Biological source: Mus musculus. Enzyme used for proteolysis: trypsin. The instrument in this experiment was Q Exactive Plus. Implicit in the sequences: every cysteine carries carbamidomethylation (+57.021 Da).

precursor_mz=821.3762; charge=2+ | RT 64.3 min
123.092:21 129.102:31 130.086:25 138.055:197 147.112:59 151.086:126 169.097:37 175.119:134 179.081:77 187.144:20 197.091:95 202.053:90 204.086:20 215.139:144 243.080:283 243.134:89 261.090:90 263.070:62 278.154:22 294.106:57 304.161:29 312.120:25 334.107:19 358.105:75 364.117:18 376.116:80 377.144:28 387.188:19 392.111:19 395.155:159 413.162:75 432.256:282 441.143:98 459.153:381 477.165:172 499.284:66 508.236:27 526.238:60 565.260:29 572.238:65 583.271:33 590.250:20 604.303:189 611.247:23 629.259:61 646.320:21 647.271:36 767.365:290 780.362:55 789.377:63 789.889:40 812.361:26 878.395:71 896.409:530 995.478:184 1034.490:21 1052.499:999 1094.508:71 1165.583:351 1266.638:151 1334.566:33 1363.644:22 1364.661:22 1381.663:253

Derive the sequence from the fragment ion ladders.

The uncharged mass of the precursor at m/z 821.3762 (2+) is 1640.738 Da.

y ions: C-terminus first, starting mass water plus a proton (19.018):
y1 175.119: +156.101 = R
y2 304.161: +129.042 = E
y3 432.256: +128.095 = K
y5 604.303: +172.047 = perhaps D + G (order unknown)
y6 767.365: +163.062 = Y
y7 896.409: +129.044 = E
y8 995.478: +99.069 = V
y9 1052.499: +57.021 = G
y10 1165.583: +113.084 = L/I
y11 1266.638: +101.055 = T
y12 1381.663: +115.025 = D
From the final y ion to the full peptide (MH+): 260.08 = perhaps E + M (order unknown)

Series: b; read from: N-terminus; start: a proton (1.007):
b2 261.090: +260.083 = perhaps E + M (order unknown)
b3 376.116: +115.026 = D
b4 477.165: +101.049 = T
b5 590.250: +113.085 = L/I
b6 647.271: +57.021 = G

What the steps support is [260.083 Da]DTLGVEY[172.047 Da]KER; they leave the rest open. L stands for leucine or isoleucine, which have the same mass.

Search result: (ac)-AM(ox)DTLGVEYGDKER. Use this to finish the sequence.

(ac)-AM(ox) accounts for the 260.083 gap (calc. 260.083).
GD accounts for the 172.047 gap (calc. 172.048).
The peptide's calculated mass is 1640.735 Da.

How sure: fairly high, 85%
Annotation:
175.119: y1
187.144: internal TL-28
197.091: b2-64
215.139: internal TL
243.080: b2-18
261.090: b2
263.070: internal M(ox)D
304.161: y2
312.120: b3-64
358.105: b3-18
364.117: internal M(ox)DT
376.116: b3
387.188: internal DTLG
432.256: y3
459.153: b4-18
477.165: b4
572.238: b5-18
583.271: b6-64
590.250: b5
604.303: y5
629.259: b6-18
647.271: b6
767.365: y6
789.377: p-64^2
812.361: p-18^2
878.395: y7-18
896.409: y7
995.478: y8
1034.490: y9-18
1052.499: y9
1165.583: y10
1266.638: y11
1363.644: y12-18
1381.663: y12